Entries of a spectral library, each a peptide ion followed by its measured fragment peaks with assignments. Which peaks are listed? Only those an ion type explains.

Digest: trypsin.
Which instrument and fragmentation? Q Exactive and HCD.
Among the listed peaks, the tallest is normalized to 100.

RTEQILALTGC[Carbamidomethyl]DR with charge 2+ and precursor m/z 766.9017
241.131[7][b(2)-NH3+] 290.146[11][y(2)+] 359.203[7][a(3)+]
370.173[9][b(3)-NH3+] 387.201[27][b(3)+] 490.172[12][y(4)-NH3+]
498.233[14][b(4)-NH3+] 628.342[11][b(5)+] 741.426[16][b(6)+]
758.385[100][prec-NH3++] 792.367[28][y(7)+] 795.438[13][b(7)-NH3+]
812.461[37][b(7)+] 905.450[31][y(8)+] 1018.543[13][y(9)+]
1146.608[24][y(10)+] 1358.662[38][b(12)+] 1376.679[15][y(12)+]
Confidence in the match: 0.90

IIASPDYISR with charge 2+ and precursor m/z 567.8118
185.092[7][int. SP] 185.129[4][int. IA] 199.181[63][a(2)+]
201.123[13][int. IS] 213.087[14][int. PD] 227.176[19][b(2)+]
245.125[4][y(2)-NH3+] 262.152[3][y(2)+] 376.151[19][int. PDY]
538.299[63][y(4)+] 653.324[8][y(5)+] 733.359[4][y(6)-NH3+]
750.378[33][y(6)+] 837.413[22][y(7)+] 890.437[9][y(8)-H2O+]
891.430[4][y(8)-NH3+] 908.449[100][y(8)+] 1021.536[9][y(9)+]
Confidence in the match: 0.99

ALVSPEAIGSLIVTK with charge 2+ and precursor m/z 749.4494
185.129[100][b(2)+] 240.134[16][int. IGS-H2O] 248.161[27][y(2)+]
258.146[7][int. IGS] 284.197[19][b(3)+] 298.140[47][int. PEA]
314.136[8][int. SPE] 347.229[22][y(3)+] 371.230[29][b(4)+]
385.171[9][int. SPEA] 411.225[15][int. PEAI] 460.312[16][y(4)+]
564.340[7][y(11)++] 640.368[7][a(7)+] 650.355[20][b(7)-H2O+]
668.363[9][b(7)+] 717.453[59][y(7)+] 781.450[6][b(8)+]
830.532[22][y(8)+] 901.569[33][y(9)+] 1030.614[9][y(10)+]
1127.670[48][y(11)+] 1214.694[9][y(12)+]
Confidence in the match: 0.99

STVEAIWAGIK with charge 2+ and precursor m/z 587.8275
189.087[49][b(2)+] 242.150[38][int. AGI] 260.198[25][y(2)+]
270.146[70][b(3)-H2O+] 314.172[20][int. EAI] 315.146[37][int. WAG]
317.219[72][y(3)+] 388.257[77][y(4)+] 428.230[35][int. IWAG]
574.335[100][y(5)+] 687.421[53][y(6)+] 758.459[96][y(7)+]
869.489[10][y(8)-H2O+] 887.500[91][y(8)+] 986.569[35][y(9)+]
Confidence in the match: 0.99